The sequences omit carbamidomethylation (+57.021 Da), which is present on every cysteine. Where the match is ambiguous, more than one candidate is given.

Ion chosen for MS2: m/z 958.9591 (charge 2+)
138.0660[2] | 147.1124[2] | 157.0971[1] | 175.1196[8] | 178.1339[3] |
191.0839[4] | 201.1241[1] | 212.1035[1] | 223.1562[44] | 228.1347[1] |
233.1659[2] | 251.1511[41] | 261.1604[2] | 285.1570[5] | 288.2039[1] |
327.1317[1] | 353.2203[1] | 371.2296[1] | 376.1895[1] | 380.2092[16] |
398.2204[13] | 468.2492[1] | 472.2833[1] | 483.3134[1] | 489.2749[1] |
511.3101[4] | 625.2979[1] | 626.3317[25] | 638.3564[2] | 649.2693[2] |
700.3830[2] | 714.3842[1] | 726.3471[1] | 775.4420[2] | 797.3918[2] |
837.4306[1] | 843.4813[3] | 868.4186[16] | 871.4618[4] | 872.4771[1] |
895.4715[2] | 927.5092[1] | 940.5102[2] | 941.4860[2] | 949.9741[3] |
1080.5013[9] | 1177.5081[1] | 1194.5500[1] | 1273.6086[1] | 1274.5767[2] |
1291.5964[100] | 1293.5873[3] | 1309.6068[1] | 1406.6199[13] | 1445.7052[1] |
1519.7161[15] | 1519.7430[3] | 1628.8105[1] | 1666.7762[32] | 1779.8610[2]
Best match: HIFLDPNPDAATSYAER (confident, 99%)
Modifications: none; Monoisotopic mass: 1915.9064 Da; Mass error: -1.5 ppm; Cleavages seen: 11 of 16; Order taken from the database: P8-D9, S13-E16
Assigned peaks:
175.12 → y1
212.10 → internal PN
223.16 → a2
233.17 → internal IF-CO
251.15 → b2
261.16 → internal IF
327.13 → internal DPN
376.19 → internal FLD
380.21 → b3-H2O
398.22 → b3
483.31 → a4
489.27 → internal IFLD
511.31 → b4
625.30 → y5
626.33 → b5
726.35 → y6
837.43 → b7
868.42 → y8
1080.50 → y10
1177.51 → y11-NH3
1194.55 → y11
1274.58 → y12-NH3
1291.60 → y12
1406.62 → y13
1519.72 → y14
1666.78 → y15
1779.86 → y16

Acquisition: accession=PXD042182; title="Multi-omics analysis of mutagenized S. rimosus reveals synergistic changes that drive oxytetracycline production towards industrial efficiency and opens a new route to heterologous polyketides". The biological source of the sample is Streptomyces rimosus subsp. rimosus. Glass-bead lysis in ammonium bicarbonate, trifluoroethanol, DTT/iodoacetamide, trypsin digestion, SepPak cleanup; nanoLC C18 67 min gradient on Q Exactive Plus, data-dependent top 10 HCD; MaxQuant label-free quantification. Recorded for this sample: material: cells. Protease for the digest: trypsin. The software merged each recognised isotope cluster into one peak at charge 1.